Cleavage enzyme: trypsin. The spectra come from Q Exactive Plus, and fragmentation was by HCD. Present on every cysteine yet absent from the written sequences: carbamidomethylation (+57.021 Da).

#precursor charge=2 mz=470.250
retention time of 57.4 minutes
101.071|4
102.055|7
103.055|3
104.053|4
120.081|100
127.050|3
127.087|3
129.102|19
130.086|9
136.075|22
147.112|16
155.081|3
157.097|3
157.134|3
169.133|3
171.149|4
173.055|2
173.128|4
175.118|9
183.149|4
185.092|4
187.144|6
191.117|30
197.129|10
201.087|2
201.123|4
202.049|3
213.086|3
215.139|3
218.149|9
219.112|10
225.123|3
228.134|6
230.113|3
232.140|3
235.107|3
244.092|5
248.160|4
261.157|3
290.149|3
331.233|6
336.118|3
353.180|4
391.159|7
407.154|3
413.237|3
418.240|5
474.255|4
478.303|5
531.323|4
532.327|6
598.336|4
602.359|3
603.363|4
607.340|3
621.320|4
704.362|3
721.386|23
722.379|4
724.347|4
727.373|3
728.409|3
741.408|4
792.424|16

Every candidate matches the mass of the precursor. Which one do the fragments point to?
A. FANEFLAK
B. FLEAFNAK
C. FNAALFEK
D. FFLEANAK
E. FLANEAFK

Answer A: FANEFLAK. Tally of matched b and y ions: 8 for A, 4 for B, 3 for C, 3 for D and 3 for E.

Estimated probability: 99%
Identified fragments: imm. E 102.055, imm. F 120.081, y1-H2O 129.102, y1-NH3 130.086, y1 147.112, a2 191.117, y2-NH3 201.123, y2 218.149, b2 219.112, int. NE 244.092, int. FL 261.157, y3 331.233, int. NEF 391.159, y4 478.303, y5 607.340, y6-NH3 704.362, y6 721.386, y7 792.424